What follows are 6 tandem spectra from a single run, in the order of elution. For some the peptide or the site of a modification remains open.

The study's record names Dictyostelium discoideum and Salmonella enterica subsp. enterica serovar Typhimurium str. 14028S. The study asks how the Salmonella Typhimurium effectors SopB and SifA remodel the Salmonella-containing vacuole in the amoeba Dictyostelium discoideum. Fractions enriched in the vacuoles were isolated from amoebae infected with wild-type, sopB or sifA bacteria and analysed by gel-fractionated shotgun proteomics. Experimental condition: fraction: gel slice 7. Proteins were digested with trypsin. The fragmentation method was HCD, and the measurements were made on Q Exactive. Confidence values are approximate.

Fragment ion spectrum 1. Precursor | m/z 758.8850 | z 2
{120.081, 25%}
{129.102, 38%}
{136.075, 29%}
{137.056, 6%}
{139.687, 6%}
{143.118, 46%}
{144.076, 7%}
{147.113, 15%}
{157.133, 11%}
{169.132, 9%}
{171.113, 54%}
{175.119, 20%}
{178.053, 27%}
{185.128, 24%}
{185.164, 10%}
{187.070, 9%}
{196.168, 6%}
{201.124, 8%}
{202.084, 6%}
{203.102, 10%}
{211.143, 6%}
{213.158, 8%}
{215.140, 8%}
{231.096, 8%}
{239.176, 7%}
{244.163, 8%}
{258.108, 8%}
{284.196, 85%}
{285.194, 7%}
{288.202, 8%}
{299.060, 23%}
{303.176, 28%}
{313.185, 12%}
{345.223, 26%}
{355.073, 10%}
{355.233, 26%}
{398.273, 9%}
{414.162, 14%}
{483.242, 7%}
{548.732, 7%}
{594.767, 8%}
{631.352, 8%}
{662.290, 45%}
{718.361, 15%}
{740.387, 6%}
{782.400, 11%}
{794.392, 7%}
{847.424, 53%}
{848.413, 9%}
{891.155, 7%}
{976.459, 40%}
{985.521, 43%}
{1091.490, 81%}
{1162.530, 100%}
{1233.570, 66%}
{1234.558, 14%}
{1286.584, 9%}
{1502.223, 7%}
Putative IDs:
- GILAADES(+27.99)TNTIGAR (low)
- GILAADEST(+27.99)NTIGAR (very low)
Same sequence; the site is what is uncertain.
What each peak is, taking the likeliest candidate: 175.119 y1 +R; 303.176 y3 +GA; 631.352 y6 +NTI; 847.424 y8 +S(+27.99)T; 976.459 y9 +E; 1091.490 y10 +D; 1162.530 y11 +A; 1233.570 y12 +A; 171.113 b2 +GI; 284.196 b3 +L; 355.233 b4 +A; 143.118 a2; 157.133 internal-LA-CO; 185.128 internal-LA; 187.070 internal-AD; 215.140 internal-TI; 258.108 internal-AAD

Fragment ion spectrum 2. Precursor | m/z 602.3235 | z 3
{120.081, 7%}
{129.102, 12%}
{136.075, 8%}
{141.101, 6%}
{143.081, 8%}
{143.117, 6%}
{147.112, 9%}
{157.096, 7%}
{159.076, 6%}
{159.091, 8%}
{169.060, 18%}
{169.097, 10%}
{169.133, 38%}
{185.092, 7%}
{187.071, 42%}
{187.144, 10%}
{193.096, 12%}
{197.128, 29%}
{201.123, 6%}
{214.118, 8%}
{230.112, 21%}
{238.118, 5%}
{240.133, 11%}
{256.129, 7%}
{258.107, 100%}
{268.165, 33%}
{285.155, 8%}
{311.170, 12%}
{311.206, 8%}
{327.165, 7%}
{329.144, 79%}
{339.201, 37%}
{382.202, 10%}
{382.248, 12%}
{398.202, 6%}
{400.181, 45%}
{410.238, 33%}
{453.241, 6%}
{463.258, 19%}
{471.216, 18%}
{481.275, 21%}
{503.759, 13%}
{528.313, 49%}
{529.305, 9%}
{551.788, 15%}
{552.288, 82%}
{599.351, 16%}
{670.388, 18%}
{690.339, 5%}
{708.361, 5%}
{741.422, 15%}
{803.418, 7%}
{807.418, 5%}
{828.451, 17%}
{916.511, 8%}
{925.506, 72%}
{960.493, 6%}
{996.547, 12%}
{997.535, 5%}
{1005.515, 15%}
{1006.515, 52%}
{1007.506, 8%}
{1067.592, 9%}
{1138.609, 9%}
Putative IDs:
- (+27.99)-SAAAAAPVAAAPSAAAPAAAAK (fairly high)
Chemical formula: C78H129N23O26 | Monoisotopic mass: 1803.9479 Da | Residues the ladder does not order: S1-A2, P7-V8, P17-A21
What each peak is: 147.112 y1 +K; 528.313 y6; 599.351 y7 +A; 670.388 y8 +A; 741.422 y9 +A; 828.451 y10 +S; 925.506 y11 +P; 463.258 y11++; 996.547 y12 +A; 1138.609 y14 +AA; 187.071 b2 +(+27.99)-SA; 258.107 b3 +A; 329.144 b4 +A; 400.181 b5 +A; 471.216 b6 +A; 129.102 y1-H2O; 201.123 y2-NH3; 169.060 b2-H2O; 159.076 a2; 230.112 a3; 141.101 internal-AP-CO; 143.081 internal-AA; 157.096 internal-PS-CO; 169.097 internal-AP; 169.133 internal-PV-CO; 185.092 internal-PS; 197.128 internal-PV; 214.118 internal-AAA; 238.118 internal-APS-H2O; 240.133 internal-AAP; 256.129 internal-APS; 268.165 internal-APV; 285.155 internal-AAAA; 311.170 internal-AAAP; 327.165 internal-AAPS; 339.201 internal-AAPV; 398.202 internal-PSAAA; 410.238 internal-PVAAA

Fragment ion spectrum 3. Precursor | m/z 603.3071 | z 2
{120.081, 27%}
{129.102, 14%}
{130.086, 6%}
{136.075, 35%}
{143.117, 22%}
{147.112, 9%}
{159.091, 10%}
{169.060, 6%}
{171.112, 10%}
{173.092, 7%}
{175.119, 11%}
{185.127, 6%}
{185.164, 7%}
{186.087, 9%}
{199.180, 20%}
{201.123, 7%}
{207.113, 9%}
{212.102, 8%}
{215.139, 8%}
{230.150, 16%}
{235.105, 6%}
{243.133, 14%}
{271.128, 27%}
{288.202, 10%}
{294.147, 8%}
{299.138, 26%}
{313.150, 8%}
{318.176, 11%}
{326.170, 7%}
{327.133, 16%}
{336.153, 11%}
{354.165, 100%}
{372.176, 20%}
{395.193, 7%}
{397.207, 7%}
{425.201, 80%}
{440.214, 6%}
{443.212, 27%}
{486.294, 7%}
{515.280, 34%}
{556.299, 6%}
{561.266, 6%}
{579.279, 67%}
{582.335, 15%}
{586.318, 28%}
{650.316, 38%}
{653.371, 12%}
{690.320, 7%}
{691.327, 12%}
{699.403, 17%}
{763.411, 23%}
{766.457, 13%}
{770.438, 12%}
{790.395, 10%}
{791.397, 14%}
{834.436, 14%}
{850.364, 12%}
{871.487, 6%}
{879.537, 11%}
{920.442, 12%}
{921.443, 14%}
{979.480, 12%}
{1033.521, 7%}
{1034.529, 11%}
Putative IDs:
- (+27.99)-ELTALAPSTM(+15.99)K (fairly high)
Chemical formula: C51H88N12O19S | Monoisotopic mass: 1204.6009 Da | Residues the ladder does not order: E1-L2, P7-S8
What each peak is: 147.112 y1 +K; 294.147 y2 +M(+15.99); 395.193 y3 +T; 579.279 y5 +PS; 650.316 y6 +A; 834.436 y8 +AL; 271.128 b2 +(+27.99)-EL; 372.176 b3 +T; 443.212 b4 +A; 556.299 b5 +L; 129.102 y1-H2O; 130.086 y1-NH3; 230.150 y2-CH4SO; 515.280 y5-CH4SO; 561.266 y5-H2O; 586.318 y6-CH4SO; 699.403 y7-CH4SO; 770.438 y8-CH4SO; 871.487 y9-CH4SO; 354.165 b3-H2O; 425.201 b4-H2O; 243.133 a2; 173.092 internal-TA; 185.127 internal-AL; 215.139 internal-LT

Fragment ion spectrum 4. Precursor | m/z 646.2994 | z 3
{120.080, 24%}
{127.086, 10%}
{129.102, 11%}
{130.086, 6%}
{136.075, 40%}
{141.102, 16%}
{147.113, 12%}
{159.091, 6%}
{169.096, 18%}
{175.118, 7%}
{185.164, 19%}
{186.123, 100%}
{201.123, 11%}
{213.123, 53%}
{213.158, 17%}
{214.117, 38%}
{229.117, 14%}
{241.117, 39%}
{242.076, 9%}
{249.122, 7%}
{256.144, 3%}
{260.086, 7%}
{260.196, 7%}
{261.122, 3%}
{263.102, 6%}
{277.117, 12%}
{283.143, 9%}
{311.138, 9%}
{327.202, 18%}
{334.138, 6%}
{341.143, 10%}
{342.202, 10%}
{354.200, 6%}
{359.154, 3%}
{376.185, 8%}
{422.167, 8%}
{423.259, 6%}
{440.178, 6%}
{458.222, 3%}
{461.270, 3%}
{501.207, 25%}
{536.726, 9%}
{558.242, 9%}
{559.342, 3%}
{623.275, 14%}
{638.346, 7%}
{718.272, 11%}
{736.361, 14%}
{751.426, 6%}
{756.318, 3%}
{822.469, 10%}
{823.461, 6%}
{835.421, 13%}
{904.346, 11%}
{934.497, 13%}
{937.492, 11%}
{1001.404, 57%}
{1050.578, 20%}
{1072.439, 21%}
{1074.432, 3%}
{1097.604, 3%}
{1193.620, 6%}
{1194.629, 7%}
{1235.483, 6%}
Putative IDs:
- NVLVEFYAPWC(+57.02)GH(+57.02)C(+57.02)K (medium)
What each peak is: 147.113 y1 +K; 558.242 y4 +GH(+57.02)C(+57.02); 718.272 y5 +C(+57.02); 904.346 y6 +W; 1001.404 y7 +P; 501.207 y7++; 1072.439 y8 +A; 536.726 y8++; 756.318 y11++ +EFY; 214.117 b2 +NV; 327.202 b3 +L; 129.102 y1-H2O; 130.086 y1-NH3; 186.123 a2; 141.102 internal-AP-CO; 169.096 internal-AP; 185.164 internal-VL-CO; 201.123 internal-VE-CO; 213.158 internal-VL; 229.117 internal-VE; 249.122 internal-EF-CO; 277.117 internal-EF; 283.143 internal-FY-CO; 311.138 internal-FY; 342.202 internal-LVE; 376.185 internal-VEF; 422.167 internal-EFY-H2O; 440.178 internal-EFY; 120.080 imm. F; 136.075 imm. Y; 159.091 imm. W

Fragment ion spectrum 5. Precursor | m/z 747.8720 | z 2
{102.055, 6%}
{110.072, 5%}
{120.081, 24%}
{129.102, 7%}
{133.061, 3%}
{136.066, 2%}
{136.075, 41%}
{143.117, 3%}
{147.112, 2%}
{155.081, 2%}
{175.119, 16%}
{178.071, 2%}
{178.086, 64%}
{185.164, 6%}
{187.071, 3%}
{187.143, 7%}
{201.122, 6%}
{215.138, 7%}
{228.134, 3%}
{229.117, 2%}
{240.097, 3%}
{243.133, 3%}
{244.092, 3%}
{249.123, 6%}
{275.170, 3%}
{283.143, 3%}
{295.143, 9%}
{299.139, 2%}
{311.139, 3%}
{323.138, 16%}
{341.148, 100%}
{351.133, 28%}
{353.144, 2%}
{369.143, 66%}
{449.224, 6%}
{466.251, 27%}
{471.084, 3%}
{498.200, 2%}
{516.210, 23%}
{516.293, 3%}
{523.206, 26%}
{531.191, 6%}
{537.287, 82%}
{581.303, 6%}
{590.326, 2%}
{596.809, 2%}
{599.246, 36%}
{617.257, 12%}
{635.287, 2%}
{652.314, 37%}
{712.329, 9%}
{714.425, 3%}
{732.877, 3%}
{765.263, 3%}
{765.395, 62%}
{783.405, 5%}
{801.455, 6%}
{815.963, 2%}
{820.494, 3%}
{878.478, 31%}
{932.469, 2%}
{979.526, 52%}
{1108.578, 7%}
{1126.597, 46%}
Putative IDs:
- (+42.01)-YYFTIIDAPGHR (fairly high)
Chemical formula: C71H99N17O19 | Monoisotopic mass: 1493.7303 Da | Residues the ladder does not order: Y1-Y2, P9-H11
What each peak is: 175.119 y1 +R; 466.251 y4 +PGH; 537.287 y5 +A; 652.314 y6 +D; 765.395 y7 +I; 878.478 y8 +I; 979.526 y9 +T; 1126.597 y10 +F; 369.143 b2 +(+42.01)-YY; 516.210 b3 +F; 617.257 b4 +T; 449.224 y4-NH3; 635.287 y6-NH3; 1108.578 y10-H2O; 351.133 b2-H2O; 498.200 b3-H2O; 599.246 b4-H2O; 712.329 b5-H2O; 178.086 a1; 341.148 a2; 155.081 internal-PG; 187.071 internal-DA; 187.143 internal-TI-CO; 201.122 internal-ID-CO; 215.138 internal-TI; 229.117 internal-ID; 249.123 internal-FT; 283.143 internal-YF-CO; 311.139 internal-YF; 110.072 imm. H; 120.081 imm. F; 136.075 imm. Y

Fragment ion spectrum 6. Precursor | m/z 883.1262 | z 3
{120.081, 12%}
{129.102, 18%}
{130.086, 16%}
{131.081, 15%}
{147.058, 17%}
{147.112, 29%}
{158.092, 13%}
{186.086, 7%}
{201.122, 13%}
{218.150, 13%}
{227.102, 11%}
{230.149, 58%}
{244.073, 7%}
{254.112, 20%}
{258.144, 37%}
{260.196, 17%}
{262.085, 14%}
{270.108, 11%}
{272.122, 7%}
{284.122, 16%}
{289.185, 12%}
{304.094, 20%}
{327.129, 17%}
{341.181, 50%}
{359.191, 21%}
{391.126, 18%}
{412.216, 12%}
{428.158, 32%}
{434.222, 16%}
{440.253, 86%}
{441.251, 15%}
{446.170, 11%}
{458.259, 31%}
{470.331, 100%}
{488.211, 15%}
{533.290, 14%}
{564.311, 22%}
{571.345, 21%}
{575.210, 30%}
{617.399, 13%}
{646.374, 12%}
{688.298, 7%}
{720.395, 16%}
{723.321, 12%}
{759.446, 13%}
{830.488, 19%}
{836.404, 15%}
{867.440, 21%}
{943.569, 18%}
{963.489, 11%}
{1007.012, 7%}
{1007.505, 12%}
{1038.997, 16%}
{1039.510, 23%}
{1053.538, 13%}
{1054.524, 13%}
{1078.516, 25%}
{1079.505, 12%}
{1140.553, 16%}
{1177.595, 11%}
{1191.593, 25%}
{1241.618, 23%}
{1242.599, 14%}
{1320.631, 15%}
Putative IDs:
- (+57.02)-TVTVIPGDGIGPEITSSVM(+15.99)GVFQAAK (medium)
What each peak is: 147.112 y1 +K; 218.150 y2 +A; 289.185 y3 +A; 564.311 y5 +FQ; 720.395 y7 +GV; 867.440 y8 +M(+15.99); 434.222 y8++; 1053.538 y10 +SV; 1140.553 y11 +S; 1241.618 y12 +T; 1038.997 y21++; 258.144 b2 +(+57.02)-TV; 359.191 b3 +T; 458.259 b4 +V; 571.345 b5 +I; 129.102 y1-H2O; 130.086 y1-NH3; 201.122 y2-NH3; 1007.012 y21-CH4SO++; 341.181 b3-H2O; 440.253 b4-H2O; 131.081 a1; 230.149 a2; 227.102 internal-PE; 270.108 internal-PGD; 284.122 internal-GPE; 327.129 internal-PGDG; 120.081 imm. F; 1007.505 y21-CH4SO++ isotope